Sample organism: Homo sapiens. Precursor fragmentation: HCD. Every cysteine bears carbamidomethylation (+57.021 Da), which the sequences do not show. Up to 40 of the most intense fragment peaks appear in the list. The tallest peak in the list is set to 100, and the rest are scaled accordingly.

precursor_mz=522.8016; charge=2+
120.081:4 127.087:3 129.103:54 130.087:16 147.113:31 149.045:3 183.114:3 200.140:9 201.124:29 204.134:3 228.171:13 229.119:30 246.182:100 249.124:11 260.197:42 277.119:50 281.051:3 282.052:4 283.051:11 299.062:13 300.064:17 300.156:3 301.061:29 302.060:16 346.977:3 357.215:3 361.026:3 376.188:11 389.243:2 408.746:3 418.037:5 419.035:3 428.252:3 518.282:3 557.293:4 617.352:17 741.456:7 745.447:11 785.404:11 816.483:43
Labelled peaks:
  129.103 y1-18
  130.087 y1-17
  147.113 y1
  201.124 a2
  229.119 b2
  260.197 y2
  300.156 b3
  357.215 int KVE
  389.243 y3
  408.746 y7^2
  428.252 b4
  518.282 y4
  617.352 y5
  745.447 y6
  785.404 b7
  816.483 y7
Likeliest peptide: VEAKVEELK - confident
Modified residues: none
Molecular formula: C46H81N11O16
Monoisotopic mass: 1043.5863 Da
Matched intensity: 48%
Source protein: Protein HTATIP2 (HTATIP2, Q9BUP3)
Taxon: Homo sapiens